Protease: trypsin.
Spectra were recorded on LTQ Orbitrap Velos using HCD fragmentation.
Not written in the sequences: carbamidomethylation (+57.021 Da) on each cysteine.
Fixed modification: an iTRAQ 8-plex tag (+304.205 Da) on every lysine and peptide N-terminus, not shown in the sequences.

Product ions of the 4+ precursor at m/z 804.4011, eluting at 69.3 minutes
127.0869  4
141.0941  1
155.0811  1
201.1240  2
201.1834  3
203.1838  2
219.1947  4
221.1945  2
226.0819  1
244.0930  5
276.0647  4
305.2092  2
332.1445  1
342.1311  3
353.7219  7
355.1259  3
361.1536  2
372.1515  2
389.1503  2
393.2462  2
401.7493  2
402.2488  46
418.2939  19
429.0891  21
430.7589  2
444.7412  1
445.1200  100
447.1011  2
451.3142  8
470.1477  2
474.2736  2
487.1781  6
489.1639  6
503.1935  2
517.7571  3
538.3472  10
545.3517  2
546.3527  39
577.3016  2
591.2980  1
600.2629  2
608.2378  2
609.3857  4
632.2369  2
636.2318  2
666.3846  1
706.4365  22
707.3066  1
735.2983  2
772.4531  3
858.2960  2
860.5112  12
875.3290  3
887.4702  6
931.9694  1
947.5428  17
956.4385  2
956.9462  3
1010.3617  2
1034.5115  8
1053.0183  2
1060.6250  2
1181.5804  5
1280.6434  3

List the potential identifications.
IQPEDM(+15.99)FVCDINEQDISGPPASK
Chance of being right: 99%
Lower-ranked matches: none

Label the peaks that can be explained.
y(5)^2 402.2488
b(2) 546.3527
y(4) 706.4365
b(1) 418.2939
y(7) 947.5428
y(6) 860.5112
y(2) 538.3472
y(1) 451.3142
b(6) 1034.5115
y(4)^2 353.7219
int(NEQD) 487.1781
b(5) 887.4702
int(PEDM(+15.99)) 489.1639
b(7) 1181.5804
int(NE) 244.0930
y(3) 609.3857
int(GP-CO) 127.0869
int(CD) 276.0647
b(4) 772.4531
b(8) 1280.6434
int(PED) 342.1311
y(6)^2 430.7589
int(PEDM(+15.99)F) 636.2318
int(CDI) 389.1503
cleaved tag 305.2092
int(NEQ) 372.1515
y(8) 1060.6250
int(IS) 201.1240
y(7)^2 474.2736
int(PEDM(+15.99)FV) 735.2983
int(CDIN) 503.1935
y(5)-H2O^2 393.2462
int(GP) 155.0811
int(NE-H2O) 226.0819

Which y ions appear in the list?
y1, y2, y3, y4, y5, y6, y7 and y8.